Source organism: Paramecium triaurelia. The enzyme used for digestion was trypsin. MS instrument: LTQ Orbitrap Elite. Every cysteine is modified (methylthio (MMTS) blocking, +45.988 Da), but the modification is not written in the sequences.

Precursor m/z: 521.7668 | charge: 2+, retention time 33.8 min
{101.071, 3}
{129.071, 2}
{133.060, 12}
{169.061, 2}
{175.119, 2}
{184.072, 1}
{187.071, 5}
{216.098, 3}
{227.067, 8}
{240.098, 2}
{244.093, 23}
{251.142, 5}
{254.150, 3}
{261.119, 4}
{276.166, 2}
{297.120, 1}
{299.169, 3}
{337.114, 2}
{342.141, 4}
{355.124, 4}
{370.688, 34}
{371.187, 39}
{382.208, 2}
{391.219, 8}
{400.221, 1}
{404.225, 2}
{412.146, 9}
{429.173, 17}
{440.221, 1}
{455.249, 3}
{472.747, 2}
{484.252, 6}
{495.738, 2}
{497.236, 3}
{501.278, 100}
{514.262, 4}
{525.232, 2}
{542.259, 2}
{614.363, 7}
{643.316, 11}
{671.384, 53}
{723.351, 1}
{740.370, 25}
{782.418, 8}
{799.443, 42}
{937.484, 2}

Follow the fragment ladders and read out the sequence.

A precursor at m/z 521.7668 with charge 2+ means a neutral mass of 1041.519 Da.

y ladder (C-terminus first), start = water + proton (19.018):
y1 175.119: +156.101 = R
y2 276.166: +101.047 = T
y3 404.225: +128.059 = Q
y4 501.278: +97.053 = P
y5 614.363: +113.085 = L/I
y6 671.384: +57.021 = G
y7 799.443: +128.059 = Q
Whole peptide (MH+) minus the last y ion: 243.08 = a gap that fits D + Q, or E + N, or G + W (order open)

In the b series, reading runs from the N-terminus and begins at a proton (1.007):
b2 244.093: +243.086 = a gap that fits D + Q, or E + N, or G + W (order open)
b4 429.173: +185.080 = a gap that fits A + N, or G + Q (order open)
b5 542.259: +113.086 = L/I

Together the steps give {243.086}QGLPQTR, with each open stretch written as its mass. Leu and Ile weigh the same, so both are written L.

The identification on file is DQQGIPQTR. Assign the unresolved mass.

243.086 Da is DQ, whose residues add up to 243.086.
Calculated mass 1041.520 Da; observed 1041.519 Da.

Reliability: 0.99
Ions assigned: y4 (501.28) | y6 (671.38) | y7 (799.44) | b2 (244.09) | b4 (429.17) | b4-NH3 (412.15) | y7-H2O^2 (391.22) | y7-NH3 (782.42) | b2-NH3 (227.07) | y5 (614.36) | y4-NH3 (484.25) | y4^2 (251.14) | b3-NH3 (355.12) | a5 (514.26) | y8-H2O^2 (455.25) | Q immonium (101.07) | y5-NH3^2 (299.17) | a2 (216.10) | y2 (276.17) | y1 (175.12) | y3 (404.23) | b5 (542.26) | b5-NH3 (525.23) | y7^2 (400.22)